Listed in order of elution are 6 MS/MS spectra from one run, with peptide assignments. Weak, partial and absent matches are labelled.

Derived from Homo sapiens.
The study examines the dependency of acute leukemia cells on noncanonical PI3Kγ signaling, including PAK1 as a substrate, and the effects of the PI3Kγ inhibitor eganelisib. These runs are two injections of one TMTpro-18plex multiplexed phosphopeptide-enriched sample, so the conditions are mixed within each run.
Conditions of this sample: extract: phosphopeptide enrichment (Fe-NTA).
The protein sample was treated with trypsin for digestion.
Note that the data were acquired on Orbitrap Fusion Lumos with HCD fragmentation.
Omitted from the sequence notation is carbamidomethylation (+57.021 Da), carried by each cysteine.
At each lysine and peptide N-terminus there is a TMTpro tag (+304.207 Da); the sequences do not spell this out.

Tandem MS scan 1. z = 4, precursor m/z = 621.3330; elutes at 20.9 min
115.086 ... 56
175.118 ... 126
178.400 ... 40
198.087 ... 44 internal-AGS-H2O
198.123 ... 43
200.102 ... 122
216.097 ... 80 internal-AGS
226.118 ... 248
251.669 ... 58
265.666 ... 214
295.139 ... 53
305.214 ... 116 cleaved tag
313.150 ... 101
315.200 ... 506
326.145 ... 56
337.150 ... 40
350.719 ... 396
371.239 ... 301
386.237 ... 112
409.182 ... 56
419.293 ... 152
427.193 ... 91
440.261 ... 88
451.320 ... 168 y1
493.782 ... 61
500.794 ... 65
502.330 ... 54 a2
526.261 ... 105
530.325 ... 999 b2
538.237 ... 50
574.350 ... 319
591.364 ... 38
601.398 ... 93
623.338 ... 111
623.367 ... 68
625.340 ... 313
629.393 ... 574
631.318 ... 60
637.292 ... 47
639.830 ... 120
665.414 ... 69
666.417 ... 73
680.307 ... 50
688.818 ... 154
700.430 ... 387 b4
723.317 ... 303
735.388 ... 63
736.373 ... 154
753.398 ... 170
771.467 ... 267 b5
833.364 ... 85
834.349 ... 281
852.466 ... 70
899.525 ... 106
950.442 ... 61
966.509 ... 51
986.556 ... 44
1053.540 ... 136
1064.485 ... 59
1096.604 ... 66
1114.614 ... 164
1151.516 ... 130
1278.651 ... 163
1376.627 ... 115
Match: QPGLARS[Phospho]QHNRWAGSK with an M+1 precursor
ID confidence: 0.40
Other candidates: QPGLARSQHNRWAGS[Phospho]K with an M+1 precursor, probability 0.20

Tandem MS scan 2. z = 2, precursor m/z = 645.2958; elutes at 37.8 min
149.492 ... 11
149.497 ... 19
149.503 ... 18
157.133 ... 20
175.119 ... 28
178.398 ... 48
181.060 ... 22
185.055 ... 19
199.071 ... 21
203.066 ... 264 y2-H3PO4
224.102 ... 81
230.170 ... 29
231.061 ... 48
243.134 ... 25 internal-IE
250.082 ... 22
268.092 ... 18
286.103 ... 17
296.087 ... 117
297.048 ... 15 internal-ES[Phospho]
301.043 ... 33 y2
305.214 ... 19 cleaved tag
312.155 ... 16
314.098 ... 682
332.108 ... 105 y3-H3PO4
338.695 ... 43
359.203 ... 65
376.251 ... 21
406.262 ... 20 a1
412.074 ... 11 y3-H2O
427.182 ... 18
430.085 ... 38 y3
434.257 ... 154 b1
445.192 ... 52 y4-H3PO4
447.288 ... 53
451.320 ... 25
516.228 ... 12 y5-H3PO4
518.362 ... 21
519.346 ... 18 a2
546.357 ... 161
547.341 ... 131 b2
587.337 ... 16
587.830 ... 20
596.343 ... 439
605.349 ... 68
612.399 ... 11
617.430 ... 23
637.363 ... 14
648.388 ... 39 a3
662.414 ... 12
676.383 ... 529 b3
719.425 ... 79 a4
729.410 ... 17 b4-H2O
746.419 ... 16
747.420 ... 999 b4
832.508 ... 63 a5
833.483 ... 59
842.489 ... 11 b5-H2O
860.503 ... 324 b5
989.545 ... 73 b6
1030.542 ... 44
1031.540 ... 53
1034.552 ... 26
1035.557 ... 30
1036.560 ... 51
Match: EIEAIES[Phospho]D
ID confidence: 0.99
Molecular formula: C45[13C]7H86N9[15N]2O24P | Theoretical neutral mass: 1288.5760 Da | Bonds covered: 6 of 7

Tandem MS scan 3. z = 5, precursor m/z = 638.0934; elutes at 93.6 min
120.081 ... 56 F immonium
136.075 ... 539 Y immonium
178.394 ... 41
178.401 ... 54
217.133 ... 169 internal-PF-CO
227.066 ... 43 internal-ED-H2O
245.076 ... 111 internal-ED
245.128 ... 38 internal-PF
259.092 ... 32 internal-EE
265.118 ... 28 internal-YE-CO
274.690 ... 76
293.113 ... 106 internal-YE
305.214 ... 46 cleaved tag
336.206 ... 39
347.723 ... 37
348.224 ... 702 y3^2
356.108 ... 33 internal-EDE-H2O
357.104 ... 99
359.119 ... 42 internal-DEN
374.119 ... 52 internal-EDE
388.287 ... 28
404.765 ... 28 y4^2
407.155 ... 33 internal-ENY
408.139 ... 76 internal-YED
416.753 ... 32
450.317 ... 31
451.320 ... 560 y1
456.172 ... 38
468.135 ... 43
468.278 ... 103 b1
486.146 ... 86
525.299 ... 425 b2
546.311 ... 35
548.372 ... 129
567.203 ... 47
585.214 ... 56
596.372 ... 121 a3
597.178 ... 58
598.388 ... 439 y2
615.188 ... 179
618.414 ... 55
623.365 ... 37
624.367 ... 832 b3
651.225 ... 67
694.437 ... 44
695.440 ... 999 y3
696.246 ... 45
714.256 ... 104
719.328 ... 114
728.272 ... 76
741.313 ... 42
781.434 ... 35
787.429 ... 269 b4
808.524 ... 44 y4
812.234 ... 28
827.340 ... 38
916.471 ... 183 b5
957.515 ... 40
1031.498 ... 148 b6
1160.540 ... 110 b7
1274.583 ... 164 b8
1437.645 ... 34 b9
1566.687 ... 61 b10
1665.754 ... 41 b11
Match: YGVYEDENYEVGS[Phospho]DDEEIPFK with an M+1 precursor
ID confidence: 0.99
Molecular formula: C127[13C]14H204N25[15N]4O52P | Theoretical neutral mass: 3184.4299 Da | Bonds covered: 15 of 20

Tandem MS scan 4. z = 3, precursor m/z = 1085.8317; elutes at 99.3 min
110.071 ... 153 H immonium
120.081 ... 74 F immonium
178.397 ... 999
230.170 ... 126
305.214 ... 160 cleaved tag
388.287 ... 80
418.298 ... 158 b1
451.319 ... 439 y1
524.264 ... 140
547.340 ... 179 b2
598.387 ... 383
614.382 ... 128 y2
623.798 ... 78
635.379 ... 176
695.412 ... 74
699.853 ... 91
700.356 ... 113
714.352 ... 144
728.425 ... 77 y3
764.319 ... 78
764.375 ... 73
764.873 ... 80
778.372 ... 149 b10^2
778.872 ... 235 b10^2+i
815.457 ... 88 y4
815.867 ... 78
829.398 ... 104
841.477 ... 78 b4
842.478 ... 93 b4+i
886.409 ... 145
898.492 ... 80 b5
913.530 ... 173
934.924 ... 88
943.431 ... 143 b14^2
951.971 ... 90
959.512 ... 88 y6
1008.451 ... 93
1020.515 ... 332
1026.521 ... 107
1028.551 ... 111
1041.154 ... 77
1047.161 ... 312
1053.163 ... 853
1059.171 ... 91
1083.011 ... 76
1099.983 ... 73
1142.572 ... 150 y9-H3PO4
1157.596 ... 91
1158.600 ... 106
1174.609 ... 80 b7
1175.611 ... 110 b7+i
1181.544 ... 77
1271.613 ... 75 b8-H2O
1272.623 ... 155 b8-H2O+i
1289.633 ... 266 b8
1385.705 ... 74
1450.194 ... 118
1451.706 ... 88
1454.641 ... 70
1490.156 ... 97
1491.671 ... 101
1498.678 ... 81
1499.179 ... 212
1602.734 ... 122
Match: LEFFGFEDHETGGDEGGS[Phospho]GSSNYK with an M+1 precursor
ID confidence: 0.85
Molecular formula: C127[13C]14H203N30[15N]4O52P | Theoretical neutral mass: 3253.4374 Da | Bonds covered: 13 of 23

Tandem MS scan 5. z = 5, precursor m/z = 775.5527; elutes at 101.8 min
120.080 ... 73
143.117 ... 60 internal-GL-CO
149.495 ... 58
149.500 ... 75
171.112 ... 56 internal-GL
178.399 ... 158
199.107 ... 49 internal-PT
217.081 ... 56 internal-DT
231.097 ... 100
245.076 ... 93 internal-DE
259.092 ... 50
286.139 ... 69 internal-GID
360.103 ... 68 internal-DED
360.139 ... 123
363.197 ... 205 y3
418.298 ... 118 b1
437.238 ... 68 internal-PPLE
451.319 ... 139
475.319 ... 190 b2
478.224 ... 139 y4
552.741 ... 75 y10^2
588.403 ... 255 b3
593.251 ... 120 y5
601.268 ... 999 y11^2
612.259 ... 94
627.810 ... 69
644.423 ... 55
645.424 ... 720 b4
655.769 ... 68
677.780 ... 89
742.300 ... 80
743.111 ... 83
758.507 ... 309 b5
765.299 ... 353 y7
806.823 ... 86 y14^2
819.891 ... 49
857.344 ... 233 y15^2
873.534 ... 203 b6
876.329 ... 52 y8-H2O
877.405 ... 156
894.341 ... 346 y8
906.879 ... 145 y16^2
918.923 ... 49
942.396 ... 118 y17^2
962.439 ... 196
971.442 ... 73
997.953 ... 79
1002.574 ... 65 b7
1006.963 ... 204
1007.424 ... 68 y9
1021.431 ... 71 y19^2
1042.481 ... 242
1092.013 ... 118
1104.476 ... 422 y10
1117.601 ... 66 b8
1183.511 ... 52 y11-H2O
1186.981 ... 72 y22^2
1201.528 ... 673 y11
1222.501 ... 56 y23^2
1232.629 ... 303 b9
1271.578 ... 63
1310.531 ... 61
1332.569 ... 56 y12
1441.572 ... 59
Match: LGLGIDEDDPTADDTSAAVTEEMPPLEGDDDTSR and a sodium ion in place of a proton (+21.982 Da), position not fixed by the fragments
ID confidence: 0.90

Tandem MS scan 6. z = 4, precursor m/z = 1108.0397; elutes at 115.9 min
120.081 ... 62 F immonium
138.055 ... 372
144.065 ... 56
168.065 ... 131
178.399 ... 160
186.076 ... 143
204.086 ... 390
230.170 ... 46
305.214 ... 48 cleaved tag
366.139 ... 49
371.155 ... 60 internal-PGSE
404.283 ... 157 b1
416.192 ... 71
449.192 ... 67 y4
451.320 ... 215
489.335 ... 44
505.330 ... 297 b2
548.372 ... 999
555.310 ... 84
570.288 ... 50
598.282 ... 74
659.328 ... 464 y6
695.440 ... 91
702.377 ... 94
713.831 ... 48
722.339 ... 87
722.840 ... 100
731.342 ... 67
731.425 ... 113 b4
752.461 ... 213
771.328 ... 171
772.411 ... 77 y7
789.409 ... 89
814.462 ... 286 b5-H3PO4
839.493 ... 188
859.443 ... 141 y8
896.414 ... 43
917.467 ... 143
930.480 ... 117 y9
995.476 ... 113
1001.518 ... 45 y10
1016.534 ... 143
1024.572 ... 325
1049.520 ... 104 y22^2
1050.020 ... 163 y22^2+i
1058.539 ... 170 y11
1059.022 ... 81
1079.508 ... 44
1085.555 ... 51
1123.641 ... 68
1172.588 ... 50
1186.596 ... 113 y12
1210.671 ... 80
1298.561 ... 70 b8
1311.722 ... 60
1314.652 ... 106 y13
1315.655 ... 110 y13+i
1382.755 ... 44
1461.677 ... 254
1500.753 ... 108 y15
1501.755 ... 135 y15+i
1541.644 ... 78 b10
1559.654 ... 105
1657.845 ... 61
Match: VTPET[Phospho]PCENEFAEGSALLPGSEAGVSVQQGAASLPLGGCR with an M+2 precursor
ID confidence: 0.90
Molecular formula: C178[13C]7H298N49[15N]2O68PS2 | Theoretical neutral mass: 4426.0783 Da | Bonds covered: 16 of 39